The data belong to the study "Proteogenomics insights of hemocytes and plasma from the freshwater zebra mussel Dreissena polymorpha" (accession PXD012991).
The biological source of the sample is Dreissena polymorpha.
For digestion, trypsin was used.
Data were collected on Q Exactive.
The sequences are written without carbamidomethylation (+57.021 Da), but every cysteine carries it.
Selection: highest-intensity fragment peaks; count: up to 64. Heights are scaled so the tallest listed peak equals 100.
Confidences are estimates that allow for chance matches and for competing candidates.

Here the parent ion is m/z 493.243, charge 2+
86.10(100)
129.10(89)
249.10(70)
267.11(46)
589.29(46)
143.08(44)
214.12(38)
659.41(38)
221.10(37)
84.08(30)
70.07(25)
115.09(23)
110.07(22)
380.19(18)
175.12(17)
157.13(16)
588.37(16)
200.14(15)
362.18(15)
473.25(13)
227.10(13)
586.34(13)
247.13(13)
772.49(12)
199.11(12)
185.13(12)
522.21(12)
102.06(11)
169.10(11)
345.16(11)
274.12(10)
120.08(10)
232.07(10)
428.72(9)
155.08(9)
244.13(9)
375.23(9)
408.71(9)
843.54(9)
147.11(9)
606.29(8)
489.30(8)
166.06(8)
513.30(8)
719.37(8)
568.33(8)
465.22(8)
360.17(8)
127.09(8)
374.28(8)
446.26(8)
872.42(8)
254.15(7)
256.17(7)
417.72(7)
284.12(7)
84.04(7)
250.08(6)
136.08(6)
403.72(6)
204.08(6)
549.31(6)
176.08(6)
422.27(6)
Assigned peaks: 84.04 -> Imm-E-H2O, 84.08 -> Imm-K-NH3, 86.10 -> Imm-L/I, 102.06 -> a1, 110.07 -> Imm-H, 247.13 -> y2, 249.10 -> b2-H2O, 267.11 -> b2, 345.16 -> int(LCA), 360.17 -> int(CAK), 362.18 -> b3-H2O, 375.23 -> y3, 380.19 -> b3, 417.72 -> b7-H2O²⁺, 428.72 -> y7²⁺, 446.26 -> y4, 473.25 -> int(LCAK), 522.21 -> b4-H2O, 606.29 -> y5, 719.37 -> y6
Plausible peptides:
  EHLCAKLD	99%
Monoisotopic mass: 984.4699 Da; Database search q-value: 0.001; Order not fixed by the main ion series: L7-D8